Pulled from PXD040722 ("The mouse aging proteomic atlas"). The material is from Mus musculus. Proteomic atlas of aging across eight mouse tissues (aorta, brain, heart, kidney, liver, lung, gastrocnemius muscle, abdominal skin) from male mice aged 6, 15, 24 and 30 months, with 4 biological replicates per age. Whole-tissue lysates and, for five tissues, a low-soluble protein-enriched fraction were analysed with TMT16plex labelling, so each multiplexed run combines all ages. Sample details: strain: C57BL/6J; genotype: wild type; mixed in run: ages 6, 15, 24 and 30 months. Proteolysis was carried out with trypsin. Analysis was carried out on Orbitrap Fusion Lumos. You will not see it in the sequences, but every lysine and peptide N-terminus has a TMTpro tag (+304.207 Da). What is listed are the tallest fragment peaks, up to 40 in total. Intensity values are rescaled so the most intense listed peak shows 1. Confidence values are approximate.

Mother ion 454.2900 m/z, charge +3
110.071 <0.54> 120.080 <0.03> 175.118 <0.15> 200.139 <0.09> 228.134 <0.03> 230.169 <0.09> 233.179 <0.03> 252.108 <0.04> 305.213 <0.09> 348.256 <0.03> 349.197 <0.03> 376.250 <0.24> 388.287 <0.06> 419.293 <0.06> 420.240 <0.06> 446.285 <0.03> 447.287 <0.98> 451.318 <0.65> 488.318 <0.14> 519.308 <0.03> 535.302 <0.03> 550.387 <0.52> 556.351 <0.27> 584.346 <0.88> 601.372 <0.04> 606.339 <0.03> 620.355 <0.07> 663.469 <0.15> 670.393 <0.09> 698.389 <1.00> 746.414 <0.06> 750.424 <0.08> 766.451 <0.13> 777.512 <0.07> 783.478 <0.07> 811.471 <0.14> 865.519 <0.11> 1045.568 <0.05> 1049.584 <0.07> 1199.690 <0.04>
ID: AAHNLVK, probability 0.99
PTMs: only the fixed ones | Chemical formula: C49[13C]14H107N13[15N]4O15 | Theoretical neutral mass: 1359.8484 Da | Share of listed intensity explained: 81% | Backbone bonds with an ion: 6 of 6 | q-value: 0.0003 | Protein: ATP-dependent 6-phosphofructokinase, muscle type (Pfkm, P47857) | Protein positions: 101-107
Annotation:
m/z 698.389: b4
m/z 447.287: b2
m/z 584.346: b3
m/z 451.318: y1
m/z 110.071: H immonium
m/z 550.387: y2
m/z 556.351: a3
m/z 376.250: b1
m/z 663.469: y3
m/z 811.471: b5
m/z 200.139: internal NL-CO
m/z 670.393: a4
m/z 305.213: whole tag
m/z 777.512: y4
m/z 783.478: a5
m/z 419.293: a2
m/z 252.108: internal HN
m/z 228.134: internal NL
m/z 348.256: a1